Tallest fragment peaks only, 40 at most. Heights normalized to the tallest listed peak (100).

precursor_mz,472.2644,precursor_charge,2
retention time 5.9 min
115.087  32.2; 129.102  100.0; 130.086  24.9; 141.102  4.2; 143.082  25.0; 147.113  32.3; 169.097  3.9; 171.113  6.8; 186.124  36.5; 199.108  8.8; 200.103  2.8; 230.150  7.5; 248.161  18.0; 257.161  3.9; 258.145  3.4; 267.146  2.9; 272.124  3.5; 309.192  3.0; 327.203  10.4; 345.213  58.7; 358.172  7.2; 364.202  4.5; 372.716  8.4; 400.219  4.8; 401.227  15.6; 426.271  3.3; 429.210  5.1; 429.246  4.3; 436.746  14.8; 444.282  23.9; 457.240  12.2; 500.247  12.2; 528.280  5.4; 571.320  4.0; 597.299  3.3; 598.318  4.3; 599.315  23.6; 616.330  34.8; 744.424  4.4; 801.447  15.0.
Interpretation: AAGKGDVPTK - 0.99
PTMs: none
Molecular formula: C40H70N12O14
Theoretical neutral mass: 942.5134 Da
Precursor mass error: +0.8 ppm
Explained intensity: 92%
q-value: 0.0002
Measured neutral mass: 942.514 Da
Order not shown by the fragments: G5-D6
Explained peaks:
  115.087 a2
  129.102 y1-H2O
  130.086 y1-NH3
  143.082 b2
  147.113 y1
  171.113 PT-CO internal
  186.124 GK internal
  199.108 PT internal
  200.103 b3
  230.150 y2-H2O
  248.161 y2
  257.161 AGK internal
  272.124 GDV internal
  327.203 y3-H2O
  345.213 y3
  358.172 GKGD internal
  364.202 y7-NH3(2+)
  372.716 y7(2+)
  400.219 KGDV internal
  401.227 y8(2+)
  426.271 y4-H2O
  436.746 y9(2+)
  444.282 y4
  500.247 b6
  571.320 a7
  598.318 y6-H2O
  599.315 b7
  616.330 y6
  744.424 y7
  801.447 y8

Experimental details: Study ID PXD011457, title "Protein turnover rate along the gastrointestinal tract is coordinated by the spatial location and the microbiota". This one is from Mus musculus. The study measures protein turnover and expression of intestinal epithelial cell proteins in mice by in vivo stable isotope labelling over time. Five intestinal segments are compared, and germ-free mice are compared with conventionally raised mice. Sample conditions: fraction: SAX fraction pH 11. Proteolytic enzyme: trypsin. The fragmentation method was HCD.